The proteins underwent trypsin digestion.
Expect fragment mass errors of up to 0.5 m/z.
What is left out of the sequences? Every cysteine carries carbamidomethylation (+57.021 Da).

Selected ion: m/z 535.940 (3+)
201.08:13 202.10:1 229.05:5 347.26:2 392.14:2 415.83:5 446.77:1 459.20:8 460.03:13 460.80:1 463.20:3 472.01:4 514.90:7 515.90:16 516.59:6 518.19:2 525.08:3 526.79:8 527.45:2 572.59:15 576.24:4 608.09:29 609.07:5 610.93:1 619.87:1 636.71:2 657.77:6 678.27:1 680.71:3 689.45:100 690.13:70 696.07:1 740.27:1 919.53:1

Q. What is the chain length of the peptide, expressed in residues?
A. Length: 13 residues.

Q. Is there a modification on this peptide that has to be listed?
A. Yes. On the peptide: oxidation on M12.

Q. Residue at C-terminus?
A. Residue: arginine (R).

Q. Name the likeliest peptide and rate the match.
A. DIYALISDQKHM(ox)R
Confidence: 99%
Runners-up: none found

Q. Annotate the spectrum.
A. 415.83 y6^2 | 515.90 y8^2 | 572.59 y9^2 | 608.09 y10^2 | 460.03 y11^3 | 229.05 b2 | 392.14 b3 | 463.20 b4 | 576.24 b5 | 201.08 a2 | 689.45 y11^2 or b6

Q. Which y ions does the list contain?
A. y6, y8, y9, y10 and y11.

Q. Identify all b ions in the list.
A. b2, b3, b4 and b5.